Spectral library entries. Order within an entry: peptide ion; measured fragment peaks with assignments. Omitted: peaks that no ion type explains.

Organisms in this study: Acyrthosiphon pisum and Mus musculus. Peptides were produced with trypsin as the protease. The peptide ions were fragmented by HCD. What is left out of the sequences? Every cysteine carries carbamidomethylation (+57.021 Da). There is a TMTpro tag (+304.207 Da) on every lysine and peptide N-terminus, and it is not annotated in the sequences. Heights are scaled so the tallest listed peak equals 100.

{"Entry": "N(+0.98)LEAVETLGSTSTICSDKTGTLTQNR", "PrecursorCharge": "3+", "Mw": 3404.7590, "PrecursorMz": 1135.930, "mz": [175.1189, 289.1619, 305.2144, 417.2205, 420.2414, 505.3304, 518.2682, 533.3254, 631.3525, 661.8894, 662.3715, 732.4002, 733.4051, 789.4215, 832.4737, 842.9340, 890.4699, 961.5164, 993.5157, 1044.5497, 1062.5641, 1116.0673, 1116.5692, 1130.2583, 1157.6373, 1175.6484, 1223.1324, 1223.6342, 1232.6702, 1287.6554, 1288.1558, 1322.7715, 1337.6906, 1485.2648, 1493.7701, 1524.8331, 1684.8605], "ab": [12, 5, 13, 5, 100, 4, 11, 13, 9, 27, 13, 6, 30, 18, 27, 7, 14, 22, 5, 12, 14, 8, 12, 26, 5, 9, 4, 11, 7, 4, 10, 14, 7, 6, 9, 5, 4], "annotation": ["y(1)+", "y(2)+", "tag ion", "y(3)+", "b(1)+", "a(2)+", "y(4)+", "b(2)+", "y(5)+", "y(9)++", "b(3)+", "y(6)+", "b(4)+", "y(7)+", "b(5)+", "y(12)++", "y(8)+", "b(6)+", "y(15)++", "b(7)-H2O+", "b(7)+", "y(18)++", "y(18)++ iso1", "precursor-NH3+++", "b(8)-H2O+", "b(8)+", "y(20)++", "y(20)++ iso1", "b(9)+", "y(21)++", "y(21)++ iso1", "y(9)+", "b(20)++", "y(25)-NH3++", "y(25)++", "y(11)+", "y(12)+"]}
Estimated probability: 99%

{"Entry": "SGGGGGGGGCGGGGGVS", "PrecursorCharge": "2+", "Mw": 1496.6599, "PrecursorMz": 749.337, "mz": [172.0720, 229.0933, 392.2467, 449.2684, 506.2906, 563.3110, 620.3336, 677.3535, 734.3753, 791.3969, 848.4191, 980.4572, 1008.4494, 1065.4745, 1122.4916, 1179.5178, 1293.5583], "ab": [13, 20, 19, 15, 28, 36, 46, 60, 85, 79, 100, 32, 59, 35, 22, 21, 28], "annotation": ["internal GGG", "internal GGGG", "b(1)+", "b(2)+", "b(3)+", "b(4)+", "b(5)+", "b(6)+", "b(7)+", "b(8)+", "b(9)+", "a(10)+", "b(10)+", "b(11)+", "b(12)+", "b(13)+", "b(15)+"]}
Estimated probability: 99%